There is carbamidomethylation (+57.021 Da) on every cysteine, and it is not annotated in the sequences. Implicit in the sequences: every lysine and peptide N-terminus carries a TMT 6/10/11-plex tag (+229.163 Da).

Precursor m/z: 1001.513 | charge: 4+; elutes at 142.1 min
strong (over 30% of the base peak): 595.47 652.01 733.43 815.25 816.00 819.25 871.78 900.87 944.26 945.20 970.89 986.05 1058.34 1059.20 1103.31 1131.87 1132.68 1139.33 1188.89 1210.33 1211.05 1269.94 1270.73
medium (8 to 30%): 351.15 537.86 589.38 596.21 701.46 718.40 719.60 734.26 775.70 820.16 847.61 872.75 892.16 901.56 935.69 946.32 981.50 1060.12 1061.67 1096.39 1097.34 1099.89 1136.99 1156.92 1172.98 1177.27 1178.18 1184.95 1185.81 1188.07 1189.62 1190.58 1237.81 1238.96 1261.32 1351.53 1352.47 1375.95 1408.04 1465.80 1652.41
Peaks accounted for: {"351.15": "b4^2", "537.86": "b7^2", "589.38": "y3", "595.47": "b8^2", "652.01": "b9^2", "701.46": "b4", "718.40": "y4", "733.43": "b10^2", "775.70": "y9^2", "815.25": "b11^2", "819.25": "y10^2", "871.78": "b12^2", "1058.34": "y14^2 or b22^3", "1059.20": "b15^2", "1061.67": "y7", "1131.87": "y15^2", "1139.33": "b24^3", "1188.07": "y16^2", "1189.62": "b8", "1210.33": "b26^3", "1269.94": "y17^2", "1351.53": "y18^2", "1408.04": "y19^2", "1465.80": "b10"}
Putative IDs:
1. RAEDYPIDLYYLM(ox)DLSYSMKDDLENVK [98%]
Modifications: oxidation on M13 | Theoretical neutral mass: 4002.0251 Da | Matched intensity: 45% | Bond coverage: 14 of 26 | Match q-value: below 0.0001 | Neutral mass: 4002.023 Da

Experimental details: The biological material was derived from Homo sapiens. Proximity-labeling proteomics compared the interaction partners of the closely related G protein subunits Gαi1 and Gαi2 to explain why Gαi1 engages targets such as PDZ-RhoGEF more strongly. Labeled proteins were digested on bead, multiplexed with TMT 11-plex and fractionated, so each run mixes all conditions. The proteins were cleaved with trypsin. The peptide ions were fragmented by CID; the mass spectrometer was Orbitrap Fusion. Fragments were measured at unit resolution, so match them within 0.5 m/z.